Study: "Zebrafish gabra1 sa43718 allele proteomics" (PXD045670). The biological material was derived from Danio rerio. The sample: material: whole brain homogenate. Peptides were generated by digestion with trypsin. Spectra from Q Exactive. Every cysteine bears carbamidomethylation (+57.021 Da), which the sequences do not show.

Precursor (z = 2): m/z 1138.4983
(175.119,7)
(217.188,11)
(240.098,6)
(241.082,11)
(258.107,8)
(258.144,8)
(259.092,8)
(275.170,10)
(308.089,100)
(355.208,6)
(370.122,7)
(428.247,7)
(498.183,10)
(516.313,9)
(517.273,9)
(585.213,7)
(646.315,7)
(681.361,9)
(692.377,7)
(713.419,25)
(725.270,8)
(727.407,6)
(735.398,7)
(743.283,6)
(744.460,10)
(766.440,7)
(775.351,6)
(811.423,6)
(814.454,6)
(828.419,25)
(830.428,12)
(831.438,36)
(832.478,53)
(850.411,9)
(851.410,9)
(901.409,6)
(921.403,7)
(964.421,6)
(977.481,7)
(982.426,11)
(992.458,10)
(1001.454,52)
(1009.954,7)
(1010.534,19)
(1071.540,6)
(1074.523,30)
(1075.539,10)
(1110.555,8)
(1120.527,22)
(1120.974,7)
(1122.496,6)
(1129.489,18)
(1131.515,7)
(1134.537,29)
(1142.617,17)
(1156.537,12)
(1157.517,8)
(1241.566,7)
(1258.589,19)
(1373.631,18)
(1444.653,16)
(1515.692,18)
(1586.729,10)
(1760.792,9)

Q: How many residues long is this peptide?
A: Residue count: 21.

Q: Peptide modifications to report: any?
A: No, none.

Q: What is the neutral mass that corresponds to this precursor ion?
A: (m/z − 1.00728) × 2 = 2274.982 Da.

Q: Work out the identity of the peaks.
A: 275.170 [y(2)], 517.273 [y(5)], 646.315 [y(6)], 775.351 [y(7)], 1001.454 [y(9)], 1258.589 [y(11)], 1444.653 [y(13)], 1515.692 [y(14)], 1586.729 [y(15)], 1760.792 [y(17)], 259.092 [b(2)], 258.144 [y(2)-NH3], 1241.566 [y(11)-NH3], 241.082 [b(2)-H2O], 370.122 [b(3)-H2O], 498.183 [b(4)-H2O], 585.213 [b(5)-H2O], 743.283 [b(7)-H2O], 1129.489 [precursor-H2O²⁺], 258.107 [internal AAD]

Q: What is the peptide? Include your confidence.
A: EEEQSSAAADEKPEEEGNAQK
Match probability: 0.99

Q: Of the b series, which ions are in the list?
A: b2.